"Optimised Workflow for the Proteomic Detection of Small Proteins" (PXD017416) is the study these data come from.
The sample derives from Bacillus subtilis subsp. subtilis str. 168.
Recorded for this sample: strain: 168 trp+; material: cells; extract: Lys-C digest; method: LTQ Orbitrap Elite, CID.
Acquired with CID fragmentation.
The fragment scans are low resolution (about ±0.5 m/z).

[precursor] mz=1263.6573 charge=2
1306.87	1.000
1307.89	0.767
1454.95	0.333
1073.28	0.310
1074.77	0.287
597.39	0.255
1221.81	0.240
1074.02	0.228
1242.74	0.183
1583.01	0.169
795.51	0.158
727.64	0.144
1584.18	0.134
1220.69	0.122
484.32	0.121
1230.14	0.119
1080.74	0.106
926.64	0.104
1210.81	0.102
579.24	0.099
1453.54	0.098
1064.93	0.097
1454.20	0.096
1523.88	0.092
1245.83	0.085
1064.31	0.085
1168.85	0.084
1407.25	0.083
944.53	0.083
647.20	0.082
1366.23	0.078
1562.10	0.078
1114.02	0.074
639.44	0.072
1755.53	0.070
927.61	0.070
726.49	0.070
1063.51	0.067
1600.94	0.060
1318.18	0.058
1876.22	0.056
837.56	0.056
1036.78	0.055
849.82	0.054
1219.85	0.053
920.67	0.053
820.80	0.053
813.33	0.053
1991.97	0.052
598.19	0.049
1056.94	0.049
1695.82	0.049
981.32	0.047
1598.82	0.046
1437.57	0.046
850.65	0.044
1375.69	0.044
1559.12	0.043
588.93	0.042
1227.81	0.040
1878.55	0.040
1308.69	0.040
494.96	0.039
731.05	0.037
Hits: {"[Carbamyl]-DLVILESMEFPEPVIDVAIEPK": "40%"}
Labelled peaks:
484.32 b(4)
579.24 b(5)-H2O
597.39 b(5)
598.19 b(5) M+1
639.44 y(6)-NH3
726.49 b(6)
727.64 y(13)^2+
795.51 b(7)-H2O
926.64 b(8)-H2O
927.61 b(8)-H2O M+1
944.53 b(8)
1073.28 b(9)
1080.74 y(10)
1220.69 b(10)
1306.87 y(12)
1307.89 y(12) M+1
1583.01 y(14)
1584.18 y(14) M+1
1695.82 y(15)-H2O